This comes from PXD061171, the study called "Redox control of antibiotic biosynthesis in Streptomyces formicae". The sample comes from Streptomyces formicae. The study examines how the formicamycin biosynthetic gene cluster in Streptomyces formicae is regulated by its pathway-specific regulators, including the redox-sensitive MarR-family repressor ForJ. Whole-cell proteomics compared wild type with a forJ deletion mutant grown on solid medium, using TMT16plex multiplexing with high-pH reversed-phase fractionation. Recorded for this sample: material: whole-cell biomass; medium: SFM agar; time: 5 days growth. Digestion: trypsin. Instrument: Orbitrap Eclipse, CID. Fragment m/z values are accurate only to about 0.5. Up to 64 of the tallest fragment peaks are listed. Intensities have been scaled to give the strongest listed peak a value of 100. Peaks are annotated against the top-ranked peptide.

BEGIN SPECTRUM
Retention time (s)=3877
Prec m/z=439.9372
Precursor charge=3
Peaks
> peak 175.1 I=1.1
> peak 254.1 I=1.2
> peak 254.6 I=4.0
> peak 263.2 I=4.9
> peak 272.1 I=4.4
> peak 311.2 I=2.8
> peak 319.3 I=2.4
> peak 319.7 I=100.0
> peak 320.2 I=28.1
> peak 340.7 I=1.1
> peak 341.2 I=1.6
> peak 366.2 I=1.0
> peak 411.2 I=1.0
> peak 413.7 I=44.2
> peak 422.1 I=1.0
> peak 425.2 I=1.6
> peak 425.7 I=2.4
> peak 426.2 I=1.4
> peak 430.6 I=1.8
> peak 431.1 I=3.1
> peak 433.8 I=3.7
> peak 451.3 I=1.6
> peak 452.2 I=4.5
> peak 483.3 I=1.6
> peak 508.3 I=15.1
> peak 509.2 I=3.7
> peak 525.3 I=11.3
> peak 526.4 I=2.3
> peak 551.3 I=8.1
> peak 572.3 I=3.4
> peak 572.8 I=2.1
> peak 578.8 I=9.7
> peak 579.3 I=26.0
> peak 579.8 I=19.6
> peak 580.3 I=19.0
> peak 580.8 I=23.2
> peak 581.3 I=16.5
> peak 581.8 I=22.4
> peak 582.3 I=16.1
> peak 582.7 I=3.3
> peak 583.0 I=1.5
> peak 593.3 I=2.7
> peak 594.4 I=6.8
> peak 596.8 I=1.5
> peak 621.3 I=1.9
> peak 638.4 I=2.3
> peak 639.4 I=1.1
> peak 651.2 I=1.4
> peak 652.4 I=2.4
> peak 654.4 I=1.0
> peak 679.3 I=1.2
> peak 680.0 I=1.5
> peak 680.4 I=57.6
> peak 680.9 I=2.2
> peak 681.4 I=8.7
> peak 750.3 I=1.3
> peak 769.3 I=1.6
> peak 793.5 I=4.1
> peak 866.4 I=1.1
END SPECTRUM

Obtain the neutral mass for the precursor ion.
1316.790 Da; that is (m/z − 1.00728) times 3.

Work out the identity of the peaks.
272.1 (y(2) +PR), 525.3 (y(4) +PR), 263.2 (y(4)++), 638.4 (y(5) +L), 319.7 (y(5)++), 452.2 (b(1) +[+304.2071]-F), 551.3 (b(2) +V), 680.4 (b(3) +E), 793.5 (b(4) +L), 572.3 (b(7)++ +PRP), 508.3 (y(4)-NH3), 652.4 (a(3)), 509.2 (y(4)-NH3 M+1), 526.4 (y(4) M+1), 639.4 (y(5) M+1)

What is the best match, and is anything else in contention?
[+304.2071]-FVELPRPR, confident, 99%

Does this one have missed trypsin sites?
It has none.

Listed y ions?
y2, y4 and y5.

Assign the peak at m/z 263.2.
Assignment for m/z 263.2: y(4)++, i.e. the last 4 residues (PRPR), charge 2+.